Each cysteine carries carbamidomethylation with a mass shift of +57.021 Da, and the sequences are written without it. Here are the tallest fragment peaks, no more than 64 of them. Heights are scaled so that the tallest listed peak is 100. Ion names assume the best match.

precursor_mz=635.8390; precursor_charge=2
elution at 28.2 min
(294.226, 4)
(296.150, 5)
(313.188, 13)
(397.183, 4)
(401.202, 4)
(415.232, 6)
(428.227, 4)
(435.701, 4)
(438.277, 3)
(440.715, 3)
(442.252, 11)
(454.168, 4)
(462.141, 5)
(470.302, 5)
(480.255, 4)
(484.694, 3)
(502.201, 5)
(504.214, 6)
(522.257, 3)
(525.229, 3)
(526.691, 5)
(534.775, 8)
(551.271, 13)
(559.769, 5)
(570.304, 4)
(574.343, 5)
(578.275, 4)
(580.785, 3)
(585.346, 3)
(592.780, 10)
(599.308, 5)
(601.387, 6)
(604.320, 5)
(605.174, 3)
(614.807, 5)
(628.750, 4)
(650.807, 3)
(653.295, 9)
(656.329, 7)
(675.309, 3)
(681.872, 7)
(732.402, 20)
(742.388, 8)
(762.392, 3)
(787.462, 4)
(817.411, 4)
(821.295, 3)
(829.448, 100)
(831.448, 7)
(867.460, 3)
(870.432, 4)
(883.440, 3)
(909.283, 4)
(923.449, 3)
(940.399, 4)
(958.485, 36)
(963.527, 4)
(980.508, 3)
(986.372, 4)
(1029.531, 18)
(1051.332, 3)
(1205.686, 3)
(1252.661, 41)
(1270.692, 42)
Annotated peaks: 470.30 -> y4; 732.40 -> y6; 829.45 -> y7; 415.23 -> y7(2+); 958.49 -> y8; 1029.53 -> y9; 313.19 -> b3; 522.26 -> b5-NH3; 653.30 -> b6-NH3
Candidate sequences:
1) QLAEPMMPVVR (prob. 98%)
Formula: C55H95N15O15S2
Monoisotopic mass: 1269.6573 Da
Matched intensity: 39%
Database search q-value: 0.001
Stretches of unproven order: Q1-L2, P8-R11

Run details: The sample is from Phytophthora nicotianae. The peptides come from proteins digested with trypsin. Spectra were acquired on timsTOF Pro.